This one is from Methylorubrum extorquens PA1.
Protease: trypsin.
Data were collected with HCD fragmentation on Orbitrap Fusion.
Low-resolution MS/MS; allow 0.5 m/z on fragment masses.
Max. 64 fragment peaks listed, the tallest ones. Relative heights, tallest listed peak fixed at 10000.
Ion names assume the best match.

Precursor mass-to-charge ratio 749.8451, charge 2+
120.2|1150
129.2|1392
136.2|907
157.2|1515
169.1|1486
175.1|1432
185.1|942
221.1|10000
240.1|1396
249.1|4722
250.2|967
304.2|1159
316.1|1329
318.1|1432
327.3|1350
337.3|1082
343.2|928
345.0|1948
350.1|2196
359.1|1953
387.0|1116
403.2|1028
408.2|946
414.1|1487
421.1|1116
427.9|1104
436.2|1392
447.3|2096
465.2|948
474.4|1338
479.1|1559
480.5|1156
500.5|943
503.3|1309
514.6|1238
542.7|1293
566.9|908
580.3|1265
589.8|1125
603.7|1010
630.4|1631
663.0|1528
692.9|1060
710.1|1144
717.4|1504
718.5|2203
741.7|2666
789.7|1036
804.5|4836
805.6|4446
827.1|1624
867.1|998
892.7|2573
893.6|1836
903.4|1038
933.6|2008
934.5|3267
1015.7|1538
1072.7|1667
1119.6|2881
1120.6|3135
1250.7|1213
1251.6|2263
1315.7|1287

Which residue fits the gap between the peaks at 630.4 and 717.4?
A residue mass of 87.0, that of serine (S), matches the observed gap of 87.0.

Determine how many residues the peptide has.
14 amino acid residues.

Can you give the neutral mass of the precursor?
It comes to 1497.676 Da, via (m/z − 1.00728) × 2.

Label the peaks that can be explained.
175.1 (y1) | 474.4 (y4) | 630.4 (y6) | 717.4 (y7) | 804.5 (y8) | 933.6 (y9) | 1119.6 (y11) | 1250.7 (y12) | 249.1 (b2) | 157.2 (y1-H2O) | 221.1 (a2) | 120.2 (imm(F))

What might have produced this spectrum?
TFMGEESSGVDALR, 99%